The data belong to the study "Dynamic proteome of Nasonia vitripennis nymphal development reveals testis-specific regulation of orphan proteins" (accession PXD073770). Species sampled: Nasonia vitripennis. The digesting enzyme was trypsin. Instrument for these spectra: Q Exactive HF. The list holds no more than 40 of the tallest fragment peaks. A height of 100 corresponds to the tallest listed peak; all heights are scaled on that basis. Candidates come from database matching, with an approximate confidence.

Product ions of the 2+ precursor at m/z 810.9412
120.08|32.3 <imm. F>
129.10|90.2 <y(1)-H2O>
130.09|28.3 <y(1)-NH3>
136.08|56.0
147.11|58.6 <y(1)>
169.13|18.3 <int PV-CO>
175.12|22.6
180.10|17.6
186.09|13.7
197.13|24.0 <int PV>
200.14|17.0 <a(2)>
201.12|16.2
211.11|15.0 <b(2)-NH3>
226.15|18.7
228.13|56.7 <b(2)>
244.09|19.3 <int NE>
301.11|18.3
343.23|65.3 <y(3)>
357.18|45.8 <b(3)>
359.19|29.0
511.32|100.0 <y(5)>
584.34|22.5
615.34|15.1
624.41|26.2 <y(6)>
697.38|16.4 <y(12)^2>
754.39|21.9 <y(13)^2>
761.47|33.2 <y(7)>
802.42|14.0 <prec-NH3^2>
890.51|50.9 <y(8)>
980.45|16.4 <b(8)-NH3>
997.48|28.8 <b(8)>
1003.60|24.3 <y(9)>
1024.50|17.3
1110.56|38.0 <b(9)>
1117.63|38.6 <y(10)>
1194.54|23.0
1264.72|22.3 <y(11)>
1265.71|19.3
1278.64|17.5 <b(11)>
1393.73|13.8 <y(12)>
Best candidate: LNEFNIEHLPAPVK - firm, 99%
Calculated monoisotopic mass: 1619.8671 Da
Precursor error: +0.4 ppm
Bonds covered: 11 of 13
Residues the ladder does not order: P10-A11, P12-V13